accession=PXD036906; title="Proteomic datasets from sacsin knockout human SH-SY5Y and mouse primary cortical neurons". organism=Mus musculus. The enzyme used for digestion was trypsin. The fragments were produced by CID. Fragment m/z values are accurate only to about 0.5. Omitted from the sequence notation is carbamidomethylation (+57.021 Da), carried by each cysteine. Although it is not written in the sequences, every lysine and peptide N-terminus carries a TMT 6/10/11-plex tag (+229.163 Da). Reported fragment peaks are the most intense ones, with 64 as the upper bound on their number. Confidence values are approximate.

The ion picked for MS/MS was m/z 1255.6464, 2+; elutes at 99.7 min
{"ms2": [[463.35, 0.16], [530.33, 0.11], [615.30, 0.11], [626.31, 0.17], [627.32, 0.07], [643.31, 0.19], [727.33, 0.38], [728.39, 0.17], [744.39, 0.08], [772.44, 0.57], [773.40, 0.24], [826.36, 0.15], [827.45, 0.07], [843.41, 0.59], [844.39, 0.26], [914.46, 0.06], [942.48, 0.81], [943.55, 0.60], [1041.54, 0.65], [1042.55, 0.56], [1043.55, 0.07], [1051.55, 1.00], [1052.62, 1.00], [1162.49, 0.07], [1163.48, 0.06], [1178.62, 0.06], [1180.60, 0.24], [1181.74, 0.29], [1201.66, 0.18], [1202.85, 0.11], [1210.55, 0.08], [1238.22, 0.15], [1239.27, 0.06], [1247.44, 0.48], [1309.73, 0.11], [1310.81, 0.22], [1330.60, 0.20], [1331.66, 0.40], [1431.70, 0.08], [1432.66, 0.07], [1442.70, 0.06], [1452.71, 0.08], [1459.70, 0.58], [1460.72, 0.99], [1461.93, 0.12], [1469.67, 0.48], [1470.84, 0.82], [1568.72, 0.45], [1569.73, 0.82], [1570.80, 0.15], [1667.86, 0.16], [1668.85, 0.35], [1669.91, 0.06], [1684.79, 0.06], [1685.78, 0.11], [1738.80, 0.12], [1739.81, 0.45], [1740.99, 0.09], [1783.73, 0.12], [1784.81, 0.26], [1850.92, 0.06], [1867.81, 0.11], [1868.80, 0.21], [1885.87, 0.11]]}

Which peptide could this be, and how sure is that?
GENLEAVVCEEPQVTYSK, high, 99%

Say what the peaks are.
y7 at 1051.55, b7 at 942.48, b8 at 1041.54, b7 isotope at 943.55, b6 at 843.41, b11 at 1459.70, b5 at 772.44, y10 at 1469.67, prec-NH3++ at 1247.44, y11 at 1568.72, y4 at 727.33, b6 isotope at 844.39, b5 isotope at 773.40, y8 at 1180.60, b10 at 1330.60, b4 at 643.31, b9 at 1201.66, y3 or b4-NH3 at 626.31, y4 isotope at 728.39, y2 at 463.35, y12 at 1667.86, b6-NH3 or y5 at 826.36, b14 at 1783.73, y13 at 1738.80, y9 at 1309.73, a4 at 615.30, b9 isotope at 1202.85, b3 at 530.33, y14 or b15-NH3 at 1867.81, y10-NH3 at 1452.71, a5 at 744.39, a11 at 1431.70, y8-H2O at 1162.49, b13 at 1684.79, y14-NH3 at 1850.92, b11-NH3 at 1442.70, a7 at 914.46

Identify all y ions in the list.
y2, y4, y7, y8, y9, y10, y11, y12 and y13.

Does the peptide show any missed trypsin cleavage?
Count: 0.